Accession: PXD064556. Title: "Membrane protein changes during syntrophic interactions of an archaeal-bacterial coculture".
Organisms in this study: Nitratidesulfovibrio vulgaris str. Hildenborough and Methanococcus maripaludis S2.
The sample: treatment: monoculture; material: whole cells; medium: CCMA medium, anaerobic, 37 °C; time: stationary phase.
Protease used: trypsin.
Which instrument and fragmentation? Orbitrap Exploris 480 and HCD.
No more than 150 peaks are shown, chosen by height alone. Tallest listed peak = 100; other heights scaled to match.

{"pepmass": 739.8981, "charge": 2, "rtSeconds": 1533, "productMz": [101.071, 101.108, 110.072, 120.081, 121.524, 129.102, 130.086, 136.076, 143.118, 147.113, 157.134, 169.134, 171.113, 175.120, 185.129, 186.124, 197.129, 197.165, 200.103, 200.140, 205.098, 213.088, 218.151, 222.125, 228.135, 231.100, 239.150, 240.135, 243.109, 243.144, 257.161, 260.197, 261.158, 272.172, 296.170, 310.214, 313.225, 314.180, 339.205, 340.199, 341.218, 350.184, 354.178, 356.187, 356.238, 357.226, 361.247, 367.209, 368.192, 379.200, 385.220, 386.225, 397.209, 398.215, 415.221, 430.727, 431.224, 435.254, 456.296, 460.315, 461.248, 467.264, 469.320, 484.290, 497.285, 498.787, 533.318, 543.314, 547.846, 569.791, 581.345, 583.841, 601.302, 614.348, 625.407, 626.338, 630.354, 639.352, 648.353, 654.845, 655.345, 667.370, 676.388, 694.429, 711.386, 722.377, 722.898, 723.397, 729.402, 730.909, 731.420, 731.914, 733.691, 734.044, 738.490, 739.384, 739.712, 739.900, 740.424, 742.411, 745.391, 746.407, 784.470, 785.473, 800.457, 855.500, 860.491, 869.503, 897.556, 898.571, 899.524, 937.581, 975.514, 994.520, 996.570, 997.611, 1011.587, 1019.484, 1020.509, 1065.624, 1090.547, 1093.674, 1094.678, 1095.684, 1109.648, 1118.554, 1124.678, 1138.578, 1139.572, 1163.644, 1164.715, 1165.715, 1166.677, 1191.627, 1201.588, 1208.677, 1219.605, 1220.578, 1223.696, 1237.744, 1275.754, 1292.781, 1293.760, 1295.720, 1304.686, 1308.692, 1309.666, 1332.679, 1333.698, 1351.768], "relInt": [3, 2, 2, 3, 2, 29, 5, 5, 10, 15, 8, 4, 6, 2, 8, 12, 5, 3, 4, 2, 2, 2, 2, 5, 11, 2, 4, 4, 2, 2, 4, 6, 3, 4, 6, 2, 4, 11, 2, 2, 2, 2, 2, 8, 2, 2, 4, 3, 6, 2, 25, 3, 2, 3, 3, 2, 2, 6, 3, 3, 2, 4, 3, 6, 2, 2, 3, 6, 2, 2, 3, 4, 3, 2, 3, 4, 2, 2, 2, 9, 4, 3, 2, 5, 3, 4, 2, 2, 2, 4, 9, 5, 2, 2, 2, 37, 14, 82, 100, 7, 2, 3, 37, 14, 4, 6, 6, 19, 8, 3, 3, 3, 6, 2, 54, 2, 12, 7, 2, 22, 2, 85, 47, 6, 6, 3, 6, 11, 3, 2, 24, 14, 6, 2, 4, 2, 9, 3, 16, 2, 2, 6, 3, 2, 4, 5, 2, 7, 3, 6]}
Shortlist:
1. GLGLYDERDVTLK [0.99]
Mods: none; Molecular formula: C65H107N17O22; Theoretical neutral mass: 1477.7777 Da; Mass error: +2.7 ppm; Intensity explained: 24%; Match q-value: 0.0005; Protein match: Diphthine synthase (dphB, Q6LZN6); Organism: Methanococcus maripaludis; Termini: one end was not made by the enzyme; Stretches of unproven order: E7-D9
Peak labels:
147.113,y1+
260.197,y2+
361.247,y3+
460.315,y4+
860.491,y7+
975.514,y8+
1138.578,y9+
569.791,y9++
626.338,y10++
1308.692,y11+
654.845,y11++
711.386,y12++
171.113,b2+
228.135,b3+
341.218,b4+
1019.484,b9+
1118.554,b10+
1219.605,b11+
1332.679,b12+
129.102,y1-H2O+
130.086,y1-NH3+
357.226,y6-H2O++
601.302,b6-H2O+
1201.588,b11-H2O+
143.118,a2+
200.140,a3+
313.225,a4+
1304.686,a12+
739.900,prec++
101.108,immonium K
136.076,immonium Y
655.345,y11++ isotope
1139.572,y9+ isotope